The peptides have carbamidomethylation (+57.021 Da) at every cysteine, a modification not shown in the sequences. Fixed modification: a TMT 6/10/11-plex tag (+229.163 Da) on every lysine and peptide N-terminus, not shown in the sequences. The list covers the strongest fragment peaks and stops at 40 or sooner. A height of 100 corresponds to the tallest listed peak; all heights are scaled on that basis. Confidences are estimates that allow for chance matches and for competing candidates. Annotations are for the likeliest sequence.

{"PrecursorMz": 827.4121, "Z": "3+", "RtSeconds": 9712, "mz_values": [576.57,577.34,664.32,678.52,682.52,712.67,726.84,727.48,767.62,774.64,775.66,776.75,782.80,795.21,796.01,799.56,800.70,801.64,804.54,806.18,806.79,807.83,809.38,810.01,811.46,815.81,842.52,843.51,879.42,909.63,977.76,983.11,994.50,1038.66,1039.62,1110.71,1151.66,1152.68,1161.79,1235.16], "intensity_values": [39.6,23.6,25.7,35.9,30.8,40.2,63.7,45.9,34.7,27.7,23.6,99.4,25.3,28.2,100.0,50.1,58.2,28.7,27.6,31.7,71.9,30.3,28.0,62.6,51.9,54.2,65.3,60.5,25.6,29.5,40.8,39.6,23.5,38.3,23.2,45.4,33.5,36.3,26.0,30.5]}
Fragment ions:
664.32 → y6
678.52 → b11²⁺
804.54 → y8-H2O
842.52 → b6
879.42 → y9
1038.66 → b8
1039.62 → b8 13C
1151.66 → b9
Best match: QLEGGQPVIGFDMGGTSTDVSR
Confidence: high
Error: -2.9 ppm
Bond coverage: 6 of 21
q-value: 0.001
Protein's organism: Mus musculus

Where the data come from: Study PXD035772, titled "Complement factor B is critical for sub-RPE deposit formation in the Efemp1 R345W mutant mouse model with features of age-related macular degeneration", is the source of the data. Species sampled: Mus musculus. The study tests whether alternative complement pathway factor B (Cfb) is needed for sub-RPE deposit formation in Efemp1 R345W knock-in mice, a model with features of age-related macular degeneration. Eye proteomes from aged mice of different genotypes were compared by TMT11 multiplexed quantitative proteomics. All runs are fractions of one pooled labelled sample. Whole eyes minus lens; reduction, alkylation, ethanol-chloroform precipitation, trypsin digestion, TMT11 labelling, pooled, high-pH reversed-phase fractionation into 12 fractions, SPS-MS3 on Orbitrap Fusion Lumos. The enzyme used for digestion was trypsin. The instrument in this experiment was Orbitrap Fusion Lumos; ions were fragmented by CID. Fragments were measured at unit resolution, so match them within 0.5 m/z.